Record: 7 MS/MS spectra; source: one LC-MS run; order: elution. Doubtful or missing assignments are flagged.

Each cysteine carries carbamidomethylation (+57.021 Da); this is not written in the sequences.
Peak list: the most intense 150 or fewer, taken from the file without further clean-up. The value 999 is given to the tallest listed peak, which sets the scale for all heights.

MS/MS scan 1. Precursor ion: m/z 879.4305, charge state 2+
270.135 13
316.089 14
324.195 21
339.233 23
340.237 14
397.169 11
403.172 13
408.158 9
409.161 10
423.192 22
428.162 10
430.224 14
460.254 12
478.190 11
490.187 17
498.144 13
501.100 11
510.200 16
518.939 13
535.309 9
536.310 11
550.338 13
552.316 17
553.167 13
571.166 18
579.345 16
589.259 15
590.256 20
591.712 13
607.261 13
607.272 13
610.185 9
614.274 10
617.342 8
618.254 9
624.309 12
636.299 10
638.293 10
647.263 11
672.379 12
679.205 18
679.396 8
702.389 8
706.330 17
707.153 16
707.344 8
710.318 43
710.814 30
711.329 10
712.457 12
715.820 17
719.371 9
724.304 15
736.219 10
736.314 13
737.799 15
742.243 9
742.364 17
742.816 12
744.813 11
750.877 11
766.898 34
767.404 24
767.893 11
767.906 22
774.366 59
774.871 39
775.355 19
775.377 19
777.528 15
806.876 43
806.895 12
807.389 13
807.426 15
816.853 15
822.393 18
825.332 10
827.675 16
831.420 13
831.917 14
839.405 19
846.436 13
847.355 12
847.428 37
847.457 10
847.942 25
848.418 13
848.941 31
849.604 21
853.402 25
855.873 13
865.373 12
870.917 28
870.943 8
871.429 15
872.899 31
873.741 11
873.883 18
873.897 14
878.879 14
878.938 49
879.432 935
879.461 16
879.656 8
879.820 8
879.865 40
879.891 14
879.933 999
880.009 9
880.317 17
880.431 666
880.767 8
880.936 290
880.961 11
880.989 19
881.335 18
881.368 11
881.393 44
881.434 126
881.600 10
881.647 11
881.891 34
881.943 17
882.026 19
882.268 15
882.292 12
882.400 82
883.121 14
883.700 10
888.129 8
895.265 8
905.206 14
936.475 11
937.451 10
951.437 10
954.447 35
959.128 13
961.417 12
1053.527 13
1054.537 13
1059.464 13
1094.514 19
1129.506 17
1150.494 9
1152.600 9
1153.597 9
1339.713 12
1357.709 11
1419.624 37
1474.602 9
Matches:
  PIKPNAGEESVM(+15.99)NLDK: 0.50
Measured neutral mass: 1756.846 Da
Explained peaks: b3 = 339.233 | b5 = 550.338 | y5 = 636.299 | y13++ = 710.318 | y13++ M+1 = 710.814 | y14-CH4SO++ = 742.364 | y14++ = 774.366 | y14++ M+1 = 774.871 | y14++ M+2 = 775.377 | b8 = 807.426 | y7 = 822.393 | parent-CH4SO++ = 847.428 | parent-NH3++ = 870.917 | parent++ = 879.432 | b9 = 936.475 | y8 = 951.437 | y13 = 1419.624

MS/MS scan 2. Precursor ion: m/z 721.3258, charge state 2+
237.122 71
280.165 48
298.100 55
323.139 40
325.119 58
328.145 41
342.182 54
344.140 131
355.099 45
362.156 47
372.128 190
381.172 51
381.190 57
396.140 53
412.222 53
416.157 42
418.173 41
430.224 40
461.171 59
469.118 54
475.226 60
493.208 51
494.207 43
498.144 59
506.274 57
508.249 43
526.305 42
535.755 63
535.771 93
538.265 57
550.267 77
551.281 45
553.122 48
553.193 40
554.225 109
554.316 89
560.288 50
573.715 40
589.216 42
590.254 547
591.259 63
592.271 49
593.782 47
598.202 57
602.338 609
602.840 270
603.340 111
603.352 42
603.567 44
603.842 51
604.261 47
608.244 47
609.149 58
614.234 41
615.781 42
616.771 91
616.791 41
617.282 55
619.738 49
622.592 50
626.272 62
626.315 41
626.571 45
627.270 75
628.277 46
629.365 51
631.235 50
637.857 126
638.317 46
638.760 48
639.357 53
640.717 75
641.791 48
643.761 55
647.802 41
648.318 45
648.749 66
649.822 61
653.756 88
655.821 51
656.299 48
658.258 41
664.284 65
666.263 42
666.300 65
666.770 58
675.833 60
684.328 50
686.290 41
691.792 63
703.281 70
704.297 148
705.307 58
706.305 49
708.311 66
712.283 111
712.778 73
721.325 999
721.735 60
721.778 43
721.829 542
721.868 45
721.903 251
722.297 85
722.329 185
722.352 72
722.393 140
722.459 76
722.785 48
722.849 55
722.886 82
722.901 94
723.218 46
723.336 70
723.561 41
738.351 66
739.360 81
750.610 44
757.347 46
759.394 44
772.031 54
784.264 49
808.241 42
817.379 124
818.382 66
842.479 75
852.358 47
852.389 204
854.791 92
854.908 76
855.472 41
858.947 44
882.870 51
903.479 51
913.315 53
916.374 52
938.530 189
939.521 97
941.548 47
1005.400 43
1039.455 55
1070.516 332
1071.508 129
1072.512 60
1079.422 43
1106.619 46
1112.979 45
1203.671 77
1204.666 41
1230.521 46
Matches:
  PNCPGVINPGECK: 0.80
Measured neutral mass: 1440.637 Da
Explained peaks: a3 = 344.140 | b3-NH3 = 355.099 | b3 = 372.128 | y3-H2O = 418.173 | y4 = 493.208 | y10++ = 535.771 | y5 = 590.254 | y5 M+1 = 591.259 | b6-NH3 = 608.244 | y11++ = 615.781 | y12-NH3++ = 664.284 | y6-H2O = 686.290 | y6 = 704.297 | y6 M+1 = 705.307 | y6 M+2 = 706.305 | parent++ = 721.325 | parent++ M+1 = 721.829 | b7 = 738.351 | y7 = 817.379 | y7 M+1 = 818.382 | b8 = 852.389 | y10 = 1070.516

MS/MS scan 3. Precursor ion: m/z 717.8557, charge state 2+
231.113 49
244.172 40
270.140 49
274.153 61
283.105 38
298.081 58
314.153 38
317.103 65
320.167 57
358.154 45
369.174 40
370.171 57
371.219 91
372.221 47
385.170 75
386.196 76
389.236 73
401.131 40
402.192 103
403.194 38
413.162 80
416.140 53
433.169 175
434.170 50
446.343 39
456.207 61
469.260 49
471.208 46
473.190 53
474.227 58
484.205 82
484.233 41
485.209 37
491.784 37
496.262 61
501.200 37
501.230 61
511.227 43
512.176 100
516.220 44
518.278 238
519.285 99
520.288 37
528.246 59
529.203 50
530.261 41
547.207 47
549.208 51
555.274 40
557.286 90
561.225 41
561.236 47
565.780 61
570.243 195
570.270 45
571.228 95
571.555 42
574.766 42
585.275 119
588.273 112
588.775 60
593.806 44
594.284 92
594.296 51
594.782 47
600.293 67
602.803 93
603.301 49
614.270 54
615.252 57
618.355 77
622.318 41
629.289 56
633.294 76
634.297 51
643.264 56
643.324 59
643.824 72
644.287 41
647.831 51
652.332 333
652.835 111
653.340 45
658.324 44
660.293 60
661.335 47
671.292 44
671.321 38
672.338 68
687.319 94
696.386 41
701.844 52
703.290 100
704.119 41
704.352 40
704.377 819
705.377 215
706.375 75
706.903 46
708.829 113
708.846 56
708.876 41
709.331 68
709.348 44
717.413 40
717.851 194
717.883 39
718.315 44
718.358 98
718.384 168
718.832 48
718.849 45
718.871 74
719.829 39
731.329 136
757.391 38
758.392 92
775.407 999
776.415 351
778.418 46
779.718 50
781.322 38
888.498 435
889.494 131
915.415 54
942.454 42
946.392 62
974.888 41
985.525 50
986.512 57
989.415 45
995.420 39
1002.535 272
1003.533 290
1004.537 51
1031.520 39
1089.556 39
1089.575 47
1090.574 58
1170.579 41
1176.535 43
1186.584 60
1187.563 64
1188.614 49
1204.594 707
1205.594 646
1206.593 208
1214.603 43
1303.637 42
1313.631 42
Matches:
  MVN(+0.98)SNLASVEELK: 0.98
Theoretical neutral mass: 1433.7072 Da
Error: -7.2 ppm
Measured neutral mass: 1433.697 Da
Explained peaks: b2 = 231.113 | y3-H2O = 371.219 | y3-H2O M+1 = 372.221 | y3 = 389.236 | b4-NH3 = 416.140 | b4 = 433.169 | b4 M+1 = 434.170 | y4 = 518.278 | y4 M+1 = 519.285 | y4 M+2 = 520.288 | b5-H2O = 529.203 | b5 = 547.207 | y11-H2O++ = 593.806 | y11-NH3++ = 594.296 | y11++ = 602.803 | y11++ M+1 = 603.301 | b6-NH3 = 643.264 | y12-H2O++ = 643.324 | y12-NH3++ = 643.824 | y12++ = 652.332 | y12++ M+1 = 652.835 | y12++ M+2 = 653.340 | b6 = 660.293 | y6 = 704.377 | y6 M+1 = 705.377 | y6 M+2 = 706.375 | parent-H2O++ = 708.846 | parent-H2O++ M+1 = 709.348 | parent++ = 717.851 | parent++ M+1 = 718.358 | b7 = 731.329 | y7-H2O = 757.391 | y7-NH3 = 758.392 | y7 = 775.407 | y7 M+1 = 776.415 | y8 = 888.498 | y8 M+1 = 889.494 | y9-NH3 = 985.525 | y9 = 1002.535 | y9 M+1 = 1003.533 | y9 M+2 = 1004.537 | y10 = 1089.575 | y10 M+1 = 1090.574 | y11-H2O = 1186.584 | y11-NH3 = 1187.563 | y11 = 1204.594 | y11 M+1 = 1205.594 | y11 M+2 = 1206.593 | y12 = 1303.637

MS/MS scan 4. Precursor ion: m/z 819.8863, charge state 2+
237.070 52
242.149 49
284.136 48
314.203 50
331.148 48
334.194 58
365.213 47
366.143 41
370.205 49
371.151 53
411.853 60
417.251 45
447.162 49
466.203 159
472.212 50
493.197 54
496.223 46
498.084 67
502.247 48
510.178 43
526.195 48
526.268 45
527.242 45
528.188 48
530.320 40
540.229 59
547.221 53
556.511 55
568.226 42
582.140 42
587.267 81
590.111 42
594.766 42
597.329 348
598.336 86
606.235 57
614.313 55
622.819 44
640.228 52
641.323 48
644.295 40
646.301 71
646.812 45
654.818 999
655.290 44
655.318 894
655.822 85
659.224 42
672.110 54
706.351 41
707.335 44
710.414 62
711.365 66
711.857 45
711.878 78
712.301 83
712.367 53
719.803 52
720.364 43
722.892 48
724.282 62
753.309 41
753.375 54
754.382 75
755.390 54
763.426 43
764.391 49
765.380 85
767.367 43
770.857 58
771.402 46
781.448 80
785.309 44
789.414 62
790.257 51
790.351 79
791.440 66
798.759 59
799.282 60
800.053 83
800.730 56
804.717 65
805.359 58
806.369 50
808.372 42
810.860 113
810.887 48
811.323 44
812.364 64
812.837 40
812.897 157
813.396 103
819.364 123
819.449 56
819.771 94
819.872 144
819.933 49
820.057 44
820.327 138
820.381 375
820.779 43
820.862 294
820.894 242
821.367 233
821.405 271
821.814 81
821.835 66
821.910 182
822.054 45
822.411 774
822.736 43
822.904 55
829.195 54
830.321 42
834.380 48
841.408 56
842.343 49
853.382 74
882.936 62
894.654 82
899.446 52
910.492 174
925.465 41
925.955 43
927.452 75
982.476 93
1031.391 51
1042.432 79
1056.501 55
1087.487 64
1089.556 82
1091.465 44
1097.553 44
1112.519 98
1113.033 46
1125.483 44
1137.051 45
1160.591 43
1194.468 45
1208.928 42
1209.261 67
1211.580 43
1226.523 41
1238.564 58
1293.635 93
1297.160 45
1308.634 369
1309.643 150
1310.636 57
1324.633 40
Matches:
  GCIPDGEEAITIVQH: 0.99
Theoretical neutral mass: 1637.7719 Da
Error: -8.5 ppm
Measured neutral mass: 1637.758 Da
Peptide ends: one end was not made by the enzyme
Explained peaks: y2 = 284.136 | TIV internal = 314.203 | PDGEE internal = 528.188 | y5 = 597.329 | y5 M+1 = 598.336 | y12-NH3++ = 646.301 | y12++ = 654.818 | y12++ M+1 = 655.318 | y12++ M+2 = 655.822 | y6 = 710.414 | y13++ = 711.365 | y7-H2O = 763.426 | y7 = 781.448 | parent-H2O++ = 810.887 | y8 = 910.492 | b10 = 1042.432 | b11-H2O = 1125.483 | y11 = 1211.580 | b12-H2O = 1238.564 | y12 = 1308.634 | y12 M+1 = 1309.643 | y12 M+2 = 1310.636

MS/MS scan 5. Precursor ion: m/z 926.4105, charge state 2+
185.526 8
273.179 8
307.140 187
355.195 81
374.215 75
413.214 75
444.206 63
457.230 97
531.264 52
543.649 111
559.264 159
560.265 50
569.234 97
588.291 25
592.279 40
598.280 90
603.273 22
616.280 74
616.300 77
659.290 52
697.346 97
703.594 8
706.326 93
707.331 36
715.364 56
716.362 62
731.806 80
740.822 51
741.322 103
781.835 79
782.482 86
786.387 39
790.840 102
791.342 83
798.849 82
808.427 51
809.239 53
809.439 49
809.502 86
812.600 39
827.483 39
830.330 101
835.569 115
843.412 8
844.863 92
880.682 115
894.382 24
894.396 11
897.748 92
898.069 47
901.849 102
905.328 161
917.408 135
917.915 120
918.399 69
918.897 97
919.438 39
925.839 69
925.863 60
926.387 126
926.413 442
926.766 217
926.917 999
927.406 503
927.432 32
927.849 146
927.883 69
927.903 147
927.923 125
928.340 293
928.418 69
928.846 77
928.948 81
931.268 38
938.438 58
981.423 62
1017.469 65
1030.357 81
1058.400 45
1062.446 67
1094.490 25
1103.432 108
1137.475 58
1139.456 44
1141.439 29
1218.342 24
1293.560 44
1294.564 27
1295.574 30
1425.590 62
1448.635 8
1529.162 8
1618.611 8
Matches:
  SALTGEGVQDGMNWVCK: 0.99
Theoretical neutral mass: 1850.8291 Da
Error: -12.2 ppm
Measured neutral mass: 1850.806 Da
Peptide ends: one end was not made by the enzyme
Explained peaks: y2 = 307.140 | b4-H2O = 355.195 | b6 = 559.264 | b6 M+1 = 560.265 | y9++ = 569.234 | a7 = 588.291 | y4 = 592.279 | b7-H2O = 598.280 | b7 = 616.300 | b8-H2O = 697.346 | y5 = 706.326 | y5 M+1 = 707.331 | b8 = 715.364 | y13-NH3++ = 731.806 | y14-H2O++ = 781.835 | y14++ = 790.840 | y14++ M+1 = 791.342 | b9 = 843.412 | y7 = 894.396 | parent-H2O++ = 917.408 | parent-H2O++ M+1 = 917.915 | parent++ = 926.413 | y9 = 1137.475 | y11 = 1293.560 | y11 M+1 = 1294.564 | y11 M+2 = 1295.574

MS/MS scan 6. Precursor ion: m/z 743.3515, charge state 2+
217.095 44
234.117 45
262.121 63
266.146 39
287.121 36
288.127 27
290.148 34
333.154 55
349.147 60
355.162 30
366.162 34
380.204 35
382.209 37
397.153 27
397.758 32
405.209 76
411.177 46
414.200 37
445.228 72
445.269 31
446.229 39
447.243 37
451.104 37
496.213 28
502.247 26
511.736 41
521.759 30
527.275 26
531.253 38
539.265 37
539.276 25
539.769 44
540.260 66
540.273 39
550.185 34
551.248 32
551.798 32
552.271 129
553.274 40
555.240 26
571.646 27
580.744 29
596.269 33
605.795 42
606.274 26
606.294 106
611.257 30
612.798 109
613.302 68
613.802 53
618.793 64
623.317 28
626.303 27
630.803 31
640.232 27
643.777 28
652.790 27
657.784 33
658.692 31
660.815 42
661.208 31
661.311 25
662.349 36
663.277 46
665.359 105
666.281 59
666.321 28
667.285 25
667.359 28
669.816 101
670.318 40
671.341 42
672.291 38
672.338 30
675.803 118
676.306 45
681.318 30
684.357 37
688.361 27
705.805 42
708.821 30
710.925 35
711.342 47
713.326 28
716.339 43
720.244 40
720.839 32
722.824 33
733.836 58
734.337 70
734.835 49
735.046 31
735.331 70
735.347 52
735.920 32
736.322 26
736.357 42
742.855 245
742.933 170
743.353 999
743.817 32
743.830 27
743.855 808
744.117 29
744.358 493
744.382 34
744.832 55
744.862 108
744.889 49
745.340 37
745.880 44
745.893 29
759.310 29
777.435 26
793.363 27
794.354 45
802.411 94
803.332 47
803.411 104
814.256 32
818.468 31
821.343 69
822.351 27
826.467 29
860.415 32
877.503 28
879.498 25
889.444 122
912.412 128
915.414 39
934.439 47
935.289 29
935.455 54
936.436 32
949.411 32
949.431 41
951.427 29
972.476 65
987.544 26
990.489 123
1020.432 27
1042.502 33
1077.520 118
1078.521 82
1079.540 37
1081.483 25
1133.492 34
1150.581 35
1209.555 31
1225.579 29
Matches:
  FNFSTSHIFETR: 0.99
Theoretical neutral mass: 1484.7048 Da
Error: -11.0 ppm
Measured neutral mass: 1484.688 Da
Peptide ends: one end was not made by the enzyme
Explained peaks: a2 = 234.117 | b2 = 262.121 | NFS internal = 349.147 | y3 = 405.209 | b7++ = 411.177 | y7++ = 445.228 | b4 = 496.213 | y9++ = 539.265 | y9++ M+1 = 539.769 | y9++ M+2 = 540.273 | y4 = 552.271 | y4 M+1 = 553.274 | y10++ = 612.798 | y10++ M+1 = 613.302 | y10++ M+2 = 613.802 | y11-H2O++ = 660.815 | y11-H2O++ M+1 = 661.311 | y5 = 665.359 | b6-H2O = 666.281 | b6-H2O M+1 = 667.285 | y11++ = 669.816 | y11++ M+1 = 670.318 | parent-H2O++ = 734.337 | parent-H2O++ M+1 = 734.835 | parent-H2O++ M+2 = 735.331 | parent++ = 743.353 | parent++ M+1 = 743.855 | parent++ M+2 = 744.358 | parent++ M+3 = 744.862 | y6 = 802.411 | b7-H2O = 803.332 | b7 = 821.343 | b7 M+1 = 822.351 | y7 = 889.444 | b8 = 934.439 | y8-H2O = 972.476 | y8 = 990.489 | y9 = 1077.520 | y9 M+1 = 1078.521 | b9 = 1081.483

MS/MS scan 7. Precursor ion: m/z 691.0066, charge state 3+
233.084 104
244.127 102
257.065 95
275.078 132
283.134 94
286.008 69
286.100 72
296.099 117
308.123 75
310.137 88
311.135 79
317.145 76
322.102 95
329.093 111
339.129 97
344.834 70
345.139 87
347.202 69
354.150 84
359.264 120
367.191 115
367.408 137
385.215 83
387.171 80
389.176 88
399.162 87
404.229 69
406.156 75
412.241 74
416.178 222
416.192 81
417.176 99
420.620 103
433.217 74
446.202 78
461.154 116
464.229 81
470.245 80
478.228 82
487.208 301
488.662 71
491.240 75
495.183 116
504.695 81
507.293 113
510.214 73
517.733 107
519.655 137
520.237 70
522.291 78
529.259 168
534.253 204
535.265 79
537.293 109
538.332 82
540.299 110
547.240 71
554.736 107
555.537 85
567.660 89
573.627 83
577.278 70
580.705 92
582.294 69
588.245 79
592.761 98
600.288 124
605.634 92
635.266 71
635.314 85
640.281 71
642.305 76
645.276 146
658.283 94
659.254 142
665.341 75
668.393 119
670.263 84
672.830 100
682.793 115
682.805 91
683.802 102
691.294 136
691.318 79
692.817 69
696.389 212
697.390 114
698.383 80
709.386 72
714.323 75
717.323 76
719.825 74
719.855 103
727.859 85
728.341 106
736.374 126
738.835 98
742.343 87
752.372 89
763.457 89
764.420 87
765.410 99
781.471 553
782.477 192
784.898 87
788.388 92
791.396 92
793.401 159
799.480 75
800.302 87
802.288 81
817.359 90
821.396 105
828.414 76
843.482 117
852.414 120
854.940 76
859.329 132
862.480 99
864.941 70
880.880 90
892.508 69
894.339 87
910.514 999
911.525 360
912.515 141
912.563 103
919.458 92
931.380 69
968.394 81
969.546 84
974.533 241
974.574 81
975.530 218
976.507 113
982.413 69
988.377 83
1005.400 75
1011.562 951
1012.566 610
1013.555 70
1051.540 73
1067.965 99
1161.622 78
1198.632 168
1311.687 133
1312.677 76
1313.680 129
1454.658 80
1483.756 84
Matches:
  SEQAALCNWTELT(-18.01)PEVLK: 0.55
  SEQAALCNWTELTPE(-18.01)VLK: 0.30
Measured neutral mass: 2069.998 Da
Explained peaks (top candidate): T(-18.01)PE internal = 310.137 | a3 = 317.145 | b3 = 345.139 | y3 = 359.264 | WTE-H2O internal = 399.162 | b4 = 416.178 | AALC internal = 416.192 | WTE internal = 417.176 | CNW internal = 461.154 | b5 = 487.208 | b6-H2O = 582.294 | b6 = 600.288 | y6 = 668.393 | y12-NH3++ = 727.859 | y12++ = 736.374 | y7-H2O = 763.457 | y7 = 781.471 | y7 M+1 = 782.477 | y14++ = 828.414 | y15-H2O++ = 854.940 | y8-H2O = 892.508 | y8 = 910.514 | y8 M+1 = 911.525 | y16-NH3++ = 919.458 | y9 = 1011.562 | y9 M+1 = 1012.566 | y11 = 1311.687

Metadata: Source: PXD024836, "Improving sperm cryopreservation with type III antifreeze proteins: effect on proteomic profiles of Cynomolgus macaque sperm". Recorded for this sample: organism: Macaca fascicularis; material: sperm. Protease used: trypsin. The mass spectrometer used for acquisition was timsTOF Pro.